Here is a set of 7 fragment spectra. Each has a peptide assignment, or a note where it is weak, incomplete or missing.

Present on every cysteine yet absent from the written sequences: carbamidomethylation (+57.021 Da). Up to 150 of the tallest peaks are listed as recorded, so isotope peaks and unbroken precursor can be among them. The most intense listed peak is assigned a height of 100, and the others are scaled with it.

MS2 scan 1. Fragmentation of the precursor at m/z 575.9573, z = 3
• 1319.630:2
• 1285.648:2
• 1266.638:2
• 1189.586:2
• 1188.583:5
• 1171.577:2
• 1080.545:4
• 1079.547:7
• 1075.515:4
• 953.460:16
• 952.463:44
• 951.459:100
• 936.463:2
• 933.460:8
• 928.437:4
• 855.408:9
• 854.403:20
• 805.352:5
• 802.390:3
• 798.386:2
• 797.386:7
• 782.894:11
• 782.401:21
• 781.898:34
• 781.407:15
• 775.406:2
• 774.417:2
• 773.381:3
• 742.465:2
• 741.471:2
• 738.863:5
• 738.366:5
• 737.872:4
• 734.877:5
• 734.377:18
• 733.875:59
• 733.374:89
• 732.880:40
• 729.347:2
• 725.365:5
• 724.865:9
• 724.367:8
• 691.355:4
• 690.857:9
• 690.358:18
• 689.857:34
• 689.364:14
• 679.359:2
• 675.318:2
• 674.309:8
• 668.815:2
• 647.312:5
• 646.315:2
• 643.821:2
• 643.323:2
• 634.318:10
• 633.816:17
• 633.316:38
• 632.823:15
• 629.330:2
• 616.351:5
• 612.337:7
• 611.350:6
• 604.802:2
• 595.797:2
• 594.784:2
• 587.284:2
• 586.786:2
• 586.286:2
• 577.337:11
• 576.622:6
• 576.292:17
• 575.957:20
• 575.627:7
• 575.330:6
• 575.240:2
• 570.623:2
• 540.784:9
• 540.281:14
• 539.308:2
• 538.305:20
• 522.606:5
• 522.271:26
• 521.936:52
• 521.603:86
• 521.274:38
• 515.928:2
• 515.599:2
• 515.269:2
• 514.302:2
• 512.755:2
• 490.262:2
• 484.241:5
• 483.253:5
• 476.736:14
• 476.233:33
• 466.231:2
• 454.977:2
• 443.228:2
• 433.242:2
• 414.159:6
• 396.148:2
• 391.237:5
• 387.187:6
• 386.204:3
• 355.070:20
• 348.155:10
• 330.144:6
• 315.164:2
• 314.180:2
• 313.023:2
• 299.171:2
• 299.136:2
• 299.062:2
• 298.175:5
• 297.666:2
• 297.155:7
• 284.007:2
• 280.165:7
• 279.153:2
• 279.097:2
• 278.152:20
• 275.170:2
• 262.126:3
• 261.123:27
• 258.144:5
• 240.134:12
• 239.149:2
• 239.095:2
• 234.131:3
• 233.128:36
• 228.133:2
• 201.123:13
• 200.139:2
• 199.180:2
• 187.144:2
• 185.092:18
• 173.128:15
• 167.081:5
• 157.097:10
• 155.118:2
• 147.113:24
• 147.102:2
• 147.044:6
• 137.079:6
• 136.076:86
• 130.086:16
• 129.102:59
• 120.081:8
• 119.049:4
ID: YPSLGQ[+0.9840]KPGGSDFLMK [0.60] / YPSLGQKPGGSDFLMK with an M+1 precursor [0.40]
Fragment assignments under the best match:
y1	147.113
y2	278.152
y3	391.237
y4	538.305
y7	797.386
y8	854.403
y9	951.459
y9²⁺	476.233
y10	1079.547
y10²⁺	540.281
y11²⁺	604.802
y12²⁺	633.316
y13²⁺	689.857
y14²⁺	733.374
y15²⁺	781.898
y15³⁺	521.603
b2	261.123
b3	348.155
b12²⁺	594.784
y1-H2O	129.102
y1-NH3	130.086
y4-NH3	521.274
y11-H2O²⁺	595.797
y14-H2O²⁺	724.367
y15-NH3²⁺	773.381
b3-H2O	330.144
b4-H2O	443.228
a2	233.128
precursor³⁺	575.957
int. PS-CO	157.097
int. PS-H2O	167.081
int. SL-CO	173.128
int. PS	185.092
int. SL	201.123
int. Q[+0.9840]K	258.144
int. PSL-H2O	280.165
int. PSL	298.175
int. PGGS	299.136
int. GQ[+0.9840]K	315.164
int. SLGQ[+0.9840]	387.187
int. PGGSD	414.159
int. PSLGQ[+0.9840]	484.241
int. PSLGQ[+0.9840]K	612.337
immonium F	120.081
immonium Y	136.076
immonium Y+i	137.079
a2+i	234.131
b2+i	262.126
y2+i	279.153
y9²⁺+i	476.736
y15³⁺+i	521.936
y15³⁺+2i	522.271
y15³⁺+3i	522.606
y4+i	539.308
y10²⁺+i	540.784
precursor³⁺+i	576.292
precursor³⁺+2i	576.622
y12²⁺+i	633.816
y12²⁺+2i	634.318
y13²⁺+i	690.358
y13²⁺+2i	690.857
y13²⁺+3i	691.355
y14-H2O²⁺+i	724.865
y14-H2O²⁺+2i	725.365
y14²⁺+i	733.875
y14²⁺+2i	734.377
y14²⁺+3i	734.877
y15²⁺+i	782.401
y7+i	798.386
y8+i	855.408
y9+i	952.463
y9+2i	953.460
y10+i	1080.545

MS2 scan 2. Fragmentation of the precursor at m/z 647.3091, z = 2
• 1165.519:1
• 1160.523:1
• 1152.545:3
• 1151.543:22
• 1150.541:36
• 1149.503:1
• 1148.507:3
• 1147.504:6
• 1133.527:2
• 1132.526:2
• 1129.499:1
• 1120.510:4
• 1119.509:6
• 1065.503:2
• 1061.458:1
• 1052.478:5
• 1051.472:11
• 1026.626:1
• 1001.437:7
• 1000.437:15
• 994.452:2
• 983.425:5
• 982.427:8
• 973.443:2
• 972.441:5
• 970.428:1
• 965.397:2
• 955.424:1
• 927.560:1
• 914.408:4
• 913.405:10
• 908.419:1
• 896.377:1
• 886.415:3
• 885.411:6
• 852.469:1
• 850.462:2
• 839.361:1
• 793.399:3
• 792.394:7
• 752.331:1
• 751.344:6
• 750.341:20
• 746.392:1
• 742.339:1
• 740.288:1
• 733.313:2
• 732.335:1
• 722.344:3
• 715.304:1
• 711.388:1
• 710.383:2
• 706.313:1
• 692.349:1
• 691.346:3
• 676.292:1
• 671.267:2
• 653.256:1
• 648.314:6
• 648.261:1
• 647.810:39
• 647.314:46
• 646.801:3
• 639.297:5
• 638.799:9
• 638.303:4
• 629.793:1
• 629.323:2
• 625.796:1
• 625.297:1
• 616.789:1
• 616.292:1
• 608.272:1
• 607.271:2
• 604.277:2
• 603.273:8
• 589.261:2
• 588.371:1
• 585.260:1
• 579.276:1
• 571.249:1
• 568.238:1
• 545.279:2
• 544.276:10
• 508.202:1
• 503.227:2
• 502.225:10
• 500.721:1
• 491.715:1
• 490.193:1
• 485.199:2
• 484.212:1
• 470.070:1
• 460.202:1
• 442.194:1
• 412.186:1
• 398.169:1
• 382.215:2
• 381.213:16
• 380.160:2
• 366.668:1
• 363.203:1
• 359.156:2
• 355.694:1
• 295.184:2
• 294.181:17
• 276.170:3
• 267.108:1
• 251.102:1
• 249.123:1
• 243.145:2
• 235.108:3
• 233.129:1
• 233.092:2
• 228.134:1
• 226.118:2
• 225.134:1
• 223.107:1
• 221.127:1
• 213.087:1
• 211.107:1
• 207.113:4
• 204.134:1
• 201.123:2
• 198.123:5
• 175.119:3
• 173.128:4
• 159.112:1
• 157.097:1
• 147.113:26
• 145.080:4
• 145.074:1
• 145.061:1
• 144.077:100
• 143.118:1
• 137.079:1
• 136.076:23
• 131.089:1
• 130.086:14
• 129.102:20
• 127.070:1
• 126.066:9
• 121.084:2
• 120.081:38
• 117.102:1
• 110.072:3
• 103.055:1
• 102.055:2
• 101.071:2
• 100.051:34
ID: [+42.0106]-TVGSDTFYSFK [0.90]
Fragment assignments:
y1	147.113
y2	294.181
y3	381.213
y4	544.276
y5	691.346
y6	792.394
y8	994.452
y9	1051.472
y10	1150.541
b9	1000.437
b10	1147.504
y1-H2O	129.102
y1-NH3	130.086
y2-H2O	276.170
y3-H2O	363.203
y10-H2O	1132.526
precursor-H2O²⁺	638.303
int. GS	145.061
int. VG	157.097
int. SF-CO	207.113
int. TF-CO	221.127
int. YS-CO	223.107
int. YS-H2O	233.092
int. SF	235.108
int. TF	249.123
int. YS	251.102
int. VGSD	359.156
int. FYS-H2O	380.160
int. FYS	398.169
int. TFY	412.186
immonium F	120.081
immonium Y	136.076
immonium F+i	121.084
y1-NH3+i	131.089
immonium Y+i	137.079
y2+i	295.184
y3+i	382.215
y4+i	545.279
y5+i	692.349
y6+i	793.399
b9+i	1001.437
y9+i	1052.478
y10-H2O+i	1133.527
b10+i	1148.507
b10+2i	1149.503
y10+i	1151.543
y10+2i	1152.545

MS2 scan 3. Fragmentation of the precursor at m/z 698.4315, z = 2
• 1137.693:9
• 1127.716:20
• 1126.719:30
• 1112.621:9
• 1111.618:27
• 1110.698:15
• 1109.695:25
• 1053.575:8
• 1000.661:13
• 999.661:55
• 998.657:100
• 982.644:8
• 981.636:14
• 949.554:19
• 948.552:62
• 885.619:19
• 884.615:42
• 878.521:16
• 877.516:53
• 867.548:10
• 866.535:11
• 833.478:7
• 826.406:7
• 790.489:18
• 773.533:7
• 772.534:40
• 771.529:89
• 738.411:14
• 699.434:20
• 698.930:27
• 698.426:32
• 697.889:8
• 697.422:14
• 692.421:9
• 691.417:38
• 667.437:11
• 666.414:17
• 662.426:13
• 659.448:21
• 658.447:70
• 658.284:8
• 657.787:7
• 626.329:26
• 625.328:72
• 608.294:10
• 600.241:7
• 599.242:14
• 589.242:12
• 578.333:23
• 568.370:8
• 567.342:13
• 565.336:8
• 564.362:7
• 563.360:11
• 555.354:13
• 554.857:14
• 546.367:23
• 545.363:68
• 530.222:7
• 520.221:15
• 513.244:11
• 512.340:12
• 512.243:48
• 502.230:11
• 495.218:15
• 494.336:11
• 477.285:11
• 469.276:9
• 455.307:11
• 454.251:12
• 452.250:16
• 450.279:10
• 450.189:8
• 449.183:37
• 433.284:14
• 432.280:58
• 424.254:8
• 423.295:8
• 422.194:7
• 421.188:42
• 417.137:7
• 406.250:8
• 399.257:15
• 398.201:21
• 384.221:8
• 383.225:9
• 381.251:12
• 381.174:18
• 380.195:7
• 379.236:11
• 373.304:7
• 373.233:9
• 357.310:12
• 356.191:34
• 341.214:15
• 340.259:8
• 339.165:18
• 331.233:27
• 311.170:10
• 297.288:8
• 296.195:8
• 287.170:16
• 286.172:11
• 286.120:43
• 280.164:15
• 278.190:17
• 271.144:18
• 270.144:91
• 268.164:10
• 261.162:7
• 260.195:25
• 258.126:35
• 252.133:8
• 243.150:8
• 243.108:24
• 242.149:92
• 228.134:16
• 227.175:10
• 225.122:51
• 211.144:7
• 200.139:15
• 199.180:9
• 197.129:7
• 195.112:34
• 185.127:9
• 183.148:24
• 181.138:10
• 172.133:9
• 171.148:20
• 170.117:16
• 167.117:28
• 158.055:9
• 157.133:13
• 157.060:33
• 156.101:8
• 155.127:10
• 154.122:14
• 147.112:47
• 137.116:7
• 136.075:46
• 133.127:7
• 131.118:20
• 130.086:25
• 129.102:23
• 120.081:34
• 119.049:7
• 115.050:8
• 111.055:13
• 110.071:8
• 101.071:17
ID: [+42.0106]-NLQNLLILTAIK [0.99]
Fragment assignments:
y1	147.112
y2	260.195
y3	331.233
y4	432.280
y5	545.363
y6	658.447
y7	771.529
y8	884.615
y9	998.657
y10	1126.719
b1	157.060
b2	270.144
b3	398.201
b4	512.243
b5	625.328
b6	738.411
y1-H2O	129.102
y1-NH3	130.086
y9-NH3	981.636
y10-NH3	1109.695
y10-H2O²⁺	554.857
b2-H2O	252.133
b3-H2O	380.195
b3-NH3	381.174
b4-NH3	495.218
b7-H2O	833.478
a2	242.149
precursor²⁺	698.426
int. AI-CO	157.133
int. AI	185.127
int. LL-CO	199.180
int. NL-CO	200.139
int. LL	227.175
int. NL	228.134
int. QN	243.108
int. LTA-H2O	268.164
int. LTA	286.172
int. LLI	340.259
int. LQN	356.191
int. ILTA	399.257
int. LQNL	469.276
immonium Q	101.071
a2+i	243.150
y4+i	433.284
b4+i	513.244
y5+i	546.367
y10-H2O²⁺+i	555.354
b5+i	626.329
y6+i	659.448
precursor²⁺+i	698.930
precursor²⁺+2i	699.434
y7+i	772.534
y7+2i	773.533
y8+i	885.619
y9-NH3+i	982.644
y9+i	999.661
y9+2i	1000.661
y10-NH3+i	1110.698
y10+i	1127.716

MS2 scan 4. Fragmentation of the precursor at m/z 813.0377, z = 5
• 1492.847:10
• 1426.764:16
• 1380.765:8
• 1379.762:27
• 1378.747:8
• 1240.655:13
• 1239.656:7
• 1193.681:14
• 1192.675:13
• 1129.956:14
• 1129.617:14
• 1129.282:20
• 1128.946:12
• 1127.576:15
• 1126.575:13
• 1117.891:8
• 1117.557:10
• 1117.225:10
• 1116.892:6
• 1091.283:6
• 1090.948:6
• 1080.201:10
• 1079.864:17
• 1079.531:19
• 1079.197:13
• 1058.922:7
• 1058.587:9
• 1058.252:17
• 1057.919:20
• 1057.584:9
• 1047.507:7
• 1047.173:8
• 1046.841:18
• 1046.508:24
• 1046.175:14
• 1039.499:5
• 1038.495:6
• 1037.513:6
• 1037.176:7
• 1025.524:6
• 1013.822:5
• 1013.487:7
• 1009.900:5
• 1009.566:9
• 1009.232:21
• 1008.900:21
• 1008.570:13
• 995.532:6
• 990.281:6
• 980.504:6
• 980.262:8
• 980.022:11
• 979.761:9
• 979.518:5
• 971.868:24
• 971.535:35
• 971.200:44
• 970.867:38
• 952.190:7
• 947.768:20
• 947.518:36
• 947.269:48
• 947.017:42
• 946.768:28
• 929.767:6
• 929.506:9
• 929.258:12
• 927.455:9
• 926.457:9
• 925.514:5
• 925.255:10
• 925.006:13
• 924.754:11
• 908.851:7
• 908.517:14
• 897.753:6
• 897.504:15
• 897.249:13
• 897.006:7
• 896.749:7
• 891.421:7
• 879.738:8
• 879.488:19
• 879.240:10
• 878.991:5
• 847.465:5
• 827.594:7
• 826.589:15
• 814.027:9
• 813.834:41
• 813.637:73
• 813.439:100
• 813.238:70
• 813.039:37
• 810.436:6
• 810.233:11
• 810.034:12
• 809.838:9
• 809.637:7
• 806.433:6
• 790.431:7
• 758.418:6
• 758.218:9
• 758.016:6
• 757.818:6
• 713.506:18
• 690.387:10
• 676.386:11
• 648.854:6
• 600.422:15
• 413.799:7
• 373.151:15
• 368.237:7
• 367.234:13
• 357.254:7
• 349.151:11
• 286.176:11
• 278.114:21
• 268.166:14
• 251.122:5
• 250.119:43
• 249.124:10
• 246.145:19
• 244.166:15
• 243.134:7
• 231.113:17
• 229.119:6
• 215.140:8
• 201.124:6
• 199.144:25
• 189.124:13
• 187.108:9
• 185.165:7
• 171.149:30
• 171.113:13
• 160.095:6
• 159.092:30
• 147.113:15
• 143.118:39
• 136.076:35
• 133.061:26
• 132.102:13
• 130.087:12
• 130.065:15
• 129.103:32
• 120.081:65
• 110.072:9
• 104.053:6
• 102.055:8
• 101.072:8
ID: NYAEAKDVFLGMFLYEYARRHPDYSVVLLLRLAK [0.90]
Fragment assignments:
y1	147.113
y5	600.422
y6	713.506
y6²⁺	357.254
y7	826.589
y7²⁺	413.799
y24³⁺	970.867
y25³⁺	1008.570
y26³⁺	1057.584
y28³⁺	1128.946
b2	278.114
b3	349.151
b8	891.421
b9	1038.495
b26³⁺	1046.175
b27³⁺	1079.197
b28³⁺	1116.892
y1-H2O	129.103
y1-NH3	130.087
y2-NH3	201.124
a2	250.119
precursor-NH3⁵⁺	809.637
precursor⁵⁺	813.039
int. SVV-H2O	268.166
int. SVV	286.176
immonium E	102.055
immonium M	104.053
immonium H	110.072
immonium F	120.081
immonium Y	136.076
a2+i	251.122
precursor-NH3⁵⁺+i	809.838
precursor-NH3⁵⁺+2i	810.034
precursor-NH3⁵⁺+3i	810.233
precursor⁵⁺+i	813.238
precursor⁵⁺+2i	813.439
precursor⁵⁺+3i	813.637
y7+i	827.594
y24³⁺+i	971.200
y24³⁺+2i	971.535
y24³⁺+3i	971.868
y25³⁺+i	1008.900
y25³⁺+2i	1009.232
y25³⁺+3i	1009.566
b9+i	1039.499
b26³⁺+i	1046.508
b26³⁺+2i	1046.841
b26³⁺+3i	1047.173
y26³⁺+i	1057.919
y26³⁺+2i	1058.252
y26³⁺+3i	1058.587
b27³⁺+i	1079.531
b27³⁺+2i	1079.864
b27³⁺+3i	1080.201
b28³⁺+i	1117.225
b28³⁺+2i	1117.557
b28³⁺+3i	1117.891
y28³⁺+i	1129.282
y28³⁺+2i	1129.617
y28³⁺+3i	1129.956

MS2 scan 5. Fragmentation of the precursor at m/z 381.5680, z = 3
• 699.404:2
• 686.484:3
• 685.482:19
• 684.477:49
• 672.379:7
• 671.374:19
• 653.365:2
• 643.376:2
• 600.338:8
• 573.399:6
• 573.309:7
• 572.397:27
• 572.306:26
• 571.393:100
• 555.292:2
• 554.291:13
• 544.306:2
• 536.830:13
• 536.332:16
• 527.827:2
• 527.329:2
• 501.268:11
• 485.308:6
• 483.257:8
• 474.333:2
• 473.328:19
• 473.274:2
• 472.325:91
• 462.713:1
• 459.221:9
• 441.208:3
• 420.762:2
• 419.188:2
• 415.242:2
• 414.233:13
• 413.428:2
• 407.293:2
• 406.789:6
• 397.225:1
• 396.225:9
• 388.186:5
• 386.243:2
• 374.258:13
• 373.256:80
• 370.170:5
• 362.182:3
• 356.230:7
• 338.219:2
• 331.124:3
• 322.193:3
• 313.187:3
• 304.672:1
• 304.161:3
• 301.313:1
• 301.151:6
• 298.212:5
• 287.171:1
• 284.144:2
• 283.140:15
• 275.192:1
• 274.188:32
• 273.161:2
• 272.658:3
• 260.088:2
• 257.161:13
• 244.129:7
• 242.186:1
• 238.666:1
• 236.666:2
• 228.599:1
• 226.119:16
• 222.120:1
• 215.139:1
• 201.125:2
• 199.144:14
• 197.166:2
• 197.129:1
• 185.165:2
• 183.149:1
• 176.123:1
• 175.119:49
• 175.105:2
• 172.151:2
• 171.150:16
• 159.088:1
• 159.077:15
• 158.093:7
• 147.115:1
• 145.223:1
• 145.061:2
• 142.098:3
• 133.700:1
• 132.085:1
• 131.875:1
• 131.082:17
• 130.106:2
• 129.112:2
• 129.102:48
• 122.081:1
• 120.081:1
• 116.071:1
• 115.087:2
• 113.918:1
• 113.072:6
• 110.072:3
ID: ASGDKIVVVVR [0.99]
Fragment assignments:
y1	175.119
y2	274.188
y3	373.256
y4	472.325
y4²⁺	236.666
y5	571.393
y6	684.477
y7²⁺	406.789
y10²⁺	536.332
b2	159.077
b4	331.124
b5	459.221
b6	572.306
b7	671.374
y1-NH3	158.093
y2-NH3	257.161
y3-NH3	356.230
y10-H2O²⁺	527.329
b5-H2O	441.208
b6-H2O	554.291
b7-H2O	653.365
a2	131.082
a6	544.306
a7	643.376
int. SG	145.061
int. VV-CO	171.150
int. VV	199.144
int. KI	242.186
int. DK	244.129
int. SGD	260.088
int. VVV	298.212
int. GDK	301.151
int. SGDK	388.186
int. GDKI	414.233
a2+i	132.085
int. VV-CO+i	172.151
y1+i	176.123
y2+i	275.192
y3+i	374.258
y7²⁺+i	407.293
y4+i	473.328
y4+2i	474.333
y10-H2O²⁺+i	527.827
y10²⁺+i	536.830
b6-H2O+i	555.292
y5+i	572.397
b6+i	573.309
y5+2i	573.399
b7+i	672.379
y6+i	685.482
y6+2i	686.484

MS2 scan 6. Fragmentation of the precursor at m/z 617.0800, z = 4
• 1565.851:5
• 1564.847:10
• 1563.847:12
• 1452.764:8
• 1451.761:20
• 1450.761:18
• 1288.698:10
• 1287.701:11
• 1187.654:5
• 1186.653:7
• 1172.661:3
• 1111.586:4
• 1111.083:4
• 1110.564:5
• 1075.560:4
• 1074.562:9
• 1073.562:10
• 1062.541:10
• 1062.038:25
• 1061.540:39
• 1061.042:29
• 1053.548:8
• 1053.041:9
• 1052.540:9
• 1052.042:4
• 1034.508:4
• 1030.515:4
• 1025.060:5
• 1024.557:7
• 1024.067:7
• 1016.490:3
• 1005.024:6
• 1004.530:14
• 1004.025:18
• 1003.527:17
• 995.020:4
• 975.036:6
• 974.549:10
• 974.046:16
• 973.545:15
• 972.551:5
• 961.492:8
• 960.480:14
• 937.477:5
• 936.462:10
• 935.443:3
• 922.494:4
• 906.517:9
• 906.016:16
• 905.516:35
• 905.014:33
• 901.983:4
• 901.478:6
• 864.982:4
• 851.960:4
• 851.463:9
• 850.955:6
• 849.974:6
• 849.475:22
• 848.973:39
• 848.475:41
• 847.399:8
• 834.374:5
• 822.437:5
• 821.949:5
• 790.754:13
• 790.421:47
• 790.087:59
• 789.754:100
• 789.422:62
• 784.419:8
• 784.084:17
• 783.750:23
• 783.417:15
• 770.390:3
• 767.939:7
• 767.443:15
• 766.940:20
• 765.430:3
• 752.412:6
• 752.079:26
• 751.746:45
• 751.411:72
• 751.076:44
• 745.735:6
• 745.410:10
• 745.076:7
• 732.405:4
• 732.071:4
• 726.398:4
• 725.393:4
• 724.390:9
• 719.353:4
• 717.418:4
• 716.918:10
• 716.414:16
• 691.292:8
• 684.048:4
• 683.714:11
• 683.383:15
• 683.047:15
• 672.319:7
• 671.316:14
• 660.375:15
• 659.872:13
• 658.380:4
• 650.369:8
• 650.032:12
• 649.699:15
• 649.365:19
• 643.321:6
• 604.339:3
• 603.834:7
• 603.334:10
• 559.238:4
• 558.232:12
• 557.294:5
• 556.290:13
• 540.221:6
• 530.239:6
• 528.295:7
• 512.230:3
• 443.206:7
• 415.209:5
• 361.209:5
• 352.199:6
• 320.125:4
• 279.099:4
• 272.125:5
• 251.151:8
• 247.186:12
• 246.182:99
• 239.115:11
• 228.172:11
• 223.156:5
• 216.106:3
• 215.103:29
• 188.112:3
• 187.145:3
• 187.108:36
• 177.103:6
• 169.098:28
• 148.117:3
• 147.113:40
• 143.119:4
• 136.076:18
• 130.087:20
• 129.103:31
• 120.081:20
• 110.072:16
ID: VDGFTHLYTLILRPDLSYDVK [0.90]
Fragment assignments:
y1	147.113
y2	246.182
y3	361.209
y6	724.390
y8	936.462
y10²⁺	603.334
y11²⁺	659.872
y12²⁺	716.414
y13²⁺	766.940
y14²⁺	848.475
y15²⁺	905.014
y16²⁺	973.545
y16³⁺	649.365
y17²⁺	1024.067
y17³⁺	683.047
y18³⁺	732.071
y19³⁺	751.076
y20³⁺	789.422
b2	215.103
b3	272.125
b7	770.390
b13²⁺	765.430
b19²⁺	1110.564
y1-H2O	129.103
y1-NH3	130.087
y2-H2O	228.172
b9-H2O	1016.490
a2	187.108
precursor³⁺	822.437
int. HL-CO	223.156
int. TH	239.115
int. HL	251.151
int. YD	279.099
int. DGF	320.125
int. THL	352.199
int. GFTH	443.206
int. PDLSYD	691.292
immonium H	110.072
immonium F	120.081
immonium Y	136.076
y1+i	148.117
a2+i	188.112
b2+i	216.106
y2+i	247.186
y10²⁺+i	603.834
y10²⁺+2i	604.339
y16³⁺+i	649.699
y16³⁺+2i	650.032
y16³⁺+3i	650.369
y11²⁺+i	660.375
y17³⁺+i	683.383
y17³⁺+2i	683.714
y17³⁺+3i	684.048
y12²⁺+i	716.918
y12²⁺+2i	717.418
y6+i	725.393
y18³⁺+i	732.405
y19³⁺+i	751.411
y19³⁺+2i	751.746
y19³⁺+3i	752.079
y13²⁺+i	767.443
y13²⁺+2i	767.939
y20³⁺+i	789.754
y20³⁺+2i	790.087
y20³⁺+3i	790.421
y14²⁺+i	848.973
y14²⁺+2i	849.475
y14²⁺+3i	849.974
y15²⁺+i	905.516
y15²⁺+2i	906.016
y15²⁺+3i	906.517
y16²⁺+i	974.046
y16²⁺+2i	974.549

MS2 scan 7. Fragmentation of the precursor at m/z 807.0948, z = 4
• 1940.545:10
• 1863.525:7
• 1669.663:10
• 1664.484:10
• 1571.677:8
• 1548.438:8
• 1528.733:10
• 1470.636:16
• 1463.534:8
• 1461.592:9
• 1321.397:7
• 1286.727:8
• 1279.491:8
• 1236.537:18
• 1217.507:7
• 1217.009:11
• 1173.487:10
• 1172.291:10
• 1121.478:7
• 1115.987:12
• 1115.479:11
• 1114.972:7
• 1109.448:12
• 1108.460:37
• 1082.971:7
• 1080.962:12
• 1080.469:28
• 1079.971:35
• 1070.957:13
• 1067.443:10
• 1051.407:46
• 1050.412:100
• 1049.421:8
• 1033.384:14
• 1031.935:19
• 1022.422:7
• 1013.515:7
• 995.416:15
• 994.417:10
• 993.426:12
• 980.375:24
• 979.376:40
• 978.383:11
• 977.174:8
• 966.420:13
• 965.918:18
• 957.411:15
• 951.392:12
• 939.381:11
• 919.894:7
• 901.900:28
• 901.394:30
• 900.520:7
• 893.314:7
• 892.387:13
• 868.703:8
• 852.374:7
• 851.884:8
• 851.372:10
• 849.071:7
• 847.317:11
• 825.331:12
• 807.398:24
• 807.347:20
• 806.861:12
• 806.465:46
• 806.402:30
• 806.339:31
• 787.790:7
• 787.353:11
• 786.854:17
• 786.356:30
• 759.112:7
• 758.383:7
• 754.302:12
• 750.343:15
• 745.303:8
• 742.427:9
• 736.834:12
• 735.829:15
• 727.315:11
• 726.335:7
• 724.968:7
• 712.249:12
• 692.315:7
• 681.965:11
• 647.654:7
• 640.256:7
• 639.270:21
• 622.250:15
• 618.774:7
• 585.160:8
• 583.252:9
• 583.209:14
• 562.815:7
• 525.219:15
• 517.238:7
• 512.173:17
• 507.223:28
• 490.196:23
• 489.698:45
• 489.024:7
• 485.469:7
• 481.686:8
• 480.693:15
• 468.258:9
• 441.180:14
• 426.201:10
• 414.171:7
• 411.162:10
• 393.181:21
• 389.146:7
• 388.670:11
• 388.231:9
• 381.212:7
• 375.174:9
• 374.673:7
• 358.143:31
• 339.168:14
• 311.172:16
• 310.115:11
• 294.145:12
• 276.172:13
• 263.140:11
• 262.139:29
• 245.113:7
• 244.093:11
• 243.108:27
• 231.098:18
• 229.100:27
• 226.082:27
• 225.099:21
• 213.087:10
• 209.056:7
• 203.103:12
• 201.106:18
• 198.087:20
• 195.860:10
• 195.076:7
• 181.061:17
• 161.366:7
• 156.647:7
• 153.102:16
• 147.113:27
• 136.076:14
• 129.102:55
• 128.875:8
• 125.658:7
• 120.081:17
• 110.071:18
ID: QNLEGDHSDAPMETETSFKN[+0.9840]ENKDNMDK [0.55] / QNLEGDHSDAPMETETSFKNEN[+0.9840]KDNMDK [0.45]
Fragment assignments under the best match:
y1	147.113
y2	262.139
y3	393.181
y4	507.223
y5	622.250
y6	750.343
y8	993.426
y9	1108.460
y10	1236.537
y10²⁺	618.774
y11²⁺	692.315
y12	1470.636
y12²⁺	735.829
y13	1571.677
y13²⁺	786.356
y15²⁺	901.394
y16²⁺	965.918
y18²⁺	1079.971
y19²⁺	1115.479
y25³⁺	957.411
b2	243.108
b10	1067.443
b18²⁺	995.416
b23³⁺	868.703
y1-H2O	129.102
y2-NH3	245.113
y3-H2O	375.174
y12-NH3²⁺	727.315
y15-H2O²⁺	892.387
y17-H2O²⁺	1022.422
y18-H2O²⁺	1070.957
b2-H2O	225.099
b2-NH3	226.082
b3-NH3	339.168
b6-H2O	639.270
b6-NH3	640.256
b7-H2O²⁺	388.670
b9-H2O	978.383
b9-NH3	979.376
b9-H2O²⁺	489.698
b10-H2O	1049.421
b10-NH3	1050.412
b10-H2O²⁺	525.219
b14-H2O²⁺	754.302
int. PM-CO	201.106
int. ET-CO	203.103
int. ET-H2O	213.087
int. PM	229.100
int. ET	231.098
int. EN	244.093
int. FK	276.172
int. GDH	310.115
int. PME	358.143
int. HSDA	411.162
immonium H	110.071
immonium F	120.081
y2+i	263.140
b9-H2O²⁺+i	490.196
y13²⁺+i	786.854
y13²⁺+2i	787.353
y15²⁺+i	901.900
y16²⁺+i	966.420
b9-NH3+i	980.375
b10-NH3+i	1051.407
y18²⁺+i	1080.469
y18²⁺+2i	1080.962
y19²⁺+i	1115.987

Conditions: Sample source (organism): Homo sapiens. Proteins were proteolysed with trypsin. Tandem mass spectra were obtained by HCD.